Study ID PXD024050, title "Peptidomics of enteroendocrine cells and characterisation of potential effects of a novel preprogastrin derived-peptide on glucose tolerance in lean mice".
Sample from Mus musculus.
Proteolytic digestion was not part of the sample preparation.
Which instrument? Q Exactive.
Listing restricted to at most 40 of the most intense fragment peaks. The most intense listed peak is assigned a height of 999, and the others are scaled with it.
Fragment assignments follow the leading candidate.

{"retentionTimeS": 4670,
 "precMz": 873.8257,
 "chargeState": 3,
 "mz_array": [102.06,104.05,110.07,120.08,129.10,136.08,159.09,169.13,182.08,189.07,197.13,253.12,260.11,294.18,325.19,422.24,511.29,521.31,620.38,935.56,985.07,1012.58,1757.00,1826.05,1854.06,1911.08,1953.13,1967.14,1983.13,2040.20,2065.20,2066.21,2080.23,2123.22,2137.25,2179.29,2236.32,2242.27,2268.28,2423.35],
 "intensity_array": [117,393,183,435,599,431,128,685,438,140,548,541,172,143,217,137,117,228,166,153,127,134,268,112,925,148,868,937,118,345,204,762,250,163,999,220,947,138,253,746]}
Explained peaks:
m/z 104.05: imm. M
m/z 120.08: imm. F
m/z 136.08: imm. Y
m/z 169.13: a2
m/z 182.08: y1
m/z 189.07: internal GM
m/z 197.13: b2
m/z 253.12: y2
m/z 260.11: internal GMA
m/z 294.18: b3
m/z 325.19: internal PVQ
m/z 422.24: internal PPVQ
m/z 511.29: internal PVQVS
m/z 521.31: b5
m/z 620.38: b6
m/z 1953.13: b18
m/z 2066.21: b19
m/z 2179.29: b20
m/z 2236.32: b21
m/z 2423.35: y22
Sequence: VPPVQVSPLIKFGRYSALIIGMAY (prob. 90%)
Elemental formula: C125H199N29O30S
Monoisotopic mass: 2618.4658 Da
Precursor mass error: -4.0 ppm
Species: Mus musculus
Stretches of unproven order: V1-P2, V4-Q5, S7-L18